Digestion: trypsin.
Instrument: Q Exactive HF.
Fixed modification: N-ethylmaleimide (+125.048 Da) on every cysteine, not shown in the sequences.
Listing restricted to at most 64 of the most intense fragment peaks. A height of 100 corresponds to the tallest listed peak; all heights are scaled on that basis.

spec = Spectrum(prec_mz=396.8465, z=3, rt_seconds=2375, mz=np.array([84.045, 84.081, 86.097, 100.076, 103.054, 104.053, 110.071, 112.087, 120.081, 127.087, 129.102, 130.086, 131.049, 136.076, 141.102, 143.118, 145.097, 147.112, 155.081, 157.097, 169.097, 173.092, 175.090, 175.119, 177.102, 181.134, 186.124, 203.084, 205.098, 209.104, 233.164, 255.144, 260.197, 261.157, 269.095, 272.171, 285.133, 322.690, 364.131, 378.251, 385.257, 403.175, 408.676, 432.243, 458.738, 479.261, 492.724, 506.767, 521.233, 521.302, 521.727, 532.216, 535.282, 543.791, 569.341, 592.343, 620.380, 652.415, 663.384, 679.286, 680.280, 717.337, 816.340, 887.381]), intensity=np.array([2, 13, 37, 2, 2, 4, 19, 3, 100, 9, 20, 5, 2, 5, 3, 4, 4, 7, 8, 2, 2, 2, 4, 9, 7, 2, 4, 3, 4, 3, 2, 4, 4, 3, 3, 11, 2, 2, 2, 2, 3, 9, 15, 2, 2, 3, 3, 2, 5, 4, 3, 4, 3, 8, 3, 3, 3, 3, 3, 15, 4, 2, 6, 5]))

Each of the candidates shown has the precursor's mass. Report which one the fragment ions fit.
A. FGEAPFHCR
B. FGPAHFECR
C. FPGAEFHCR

Best fit: B

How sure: 0.99
Annotation:
120.081 immonium F
110.071 immonium H
679.286 y4
408.676 y5²⁺
175.119 y1
127.087 GP-CO internal
403.175 y2
155.081 GP internal
177.102 a2
816.340 y5
887.381 y6
521.233 y8²⁺
532.216 y3
205.098 b2
112.087 immonium R-NH3
141.102 PA-CO internal
209.104 AH internal
492.724 y7²⁺
84.045 immonium E-H2O
285.133 HF internal
169.097 PA internal